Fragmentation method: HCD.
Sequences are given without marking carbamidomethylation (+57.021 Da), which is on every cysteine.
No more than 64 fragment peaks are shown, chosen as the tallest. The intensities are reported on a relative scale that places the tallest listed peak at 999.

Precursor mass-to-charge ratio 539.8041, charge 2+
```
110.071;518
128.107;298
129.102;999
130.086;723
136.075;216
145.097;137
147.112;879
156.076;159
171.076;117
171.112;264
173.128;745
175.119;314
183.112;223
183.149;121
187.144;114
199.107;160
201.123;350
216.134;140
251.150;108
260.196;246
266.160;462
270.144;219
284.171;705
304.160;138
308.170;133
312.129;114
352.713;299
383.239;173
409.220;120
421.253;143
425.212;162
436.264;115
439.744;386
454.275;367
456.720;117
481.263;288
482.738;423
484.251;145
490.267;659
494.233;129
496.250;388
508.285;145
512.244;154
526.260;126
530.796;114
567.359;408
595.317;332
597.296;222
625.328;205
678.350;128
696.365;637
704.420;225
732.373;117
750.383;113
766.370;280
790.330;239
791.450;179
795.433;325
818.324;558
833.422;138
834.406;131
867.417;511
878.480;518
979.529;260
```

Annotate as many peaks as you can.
{"147.112": "y1 +K", "284.171": "y2 +H", "383.239": "y3 +V", "454.275": "y4 +A", "567.359": "y5 +L", "704.420": "y6 +H", "352.713": "y6(2+)", "791.450": "y7 +S", "878.480": "y8 +S", "439.744": "y8(2+)", "979.529": "y9 +T", "490.267": "y9(2+)", "201.123": "b2 +VT", "512.244": "b5 +SSH", "625.328": "b6 +L", "696.365": "b7 +A", "795.433": "b8 +V", "129.102": "y1-H2O", "130.086": "y1-NH3", "266.160": "y2-H2O", "436.264": "y4-H2O", "481.263": "y9-H2O(2+)", "183.112": "b2-H2O", "270.144": "b3-H2O", "494.233": "b5-H2O", "304.160": "b6-H2O(2+)", "678.350": "b7-H2O", "173.128": "a2", "484.251": "a5", "530.796": "precursor-H2O(2+)", "171.112": "int(AV)", "251.150": "int(HL)", "308.170": "int(AVH)", "312.129": "int(SSH)", "409.220": "int(SHLA)", "421.253": "int(HLAV)", "425.212": "int(SSHL)", "110.071": "Imm-H"}

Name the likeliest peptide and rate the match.
VTSSHLAVHK (99%)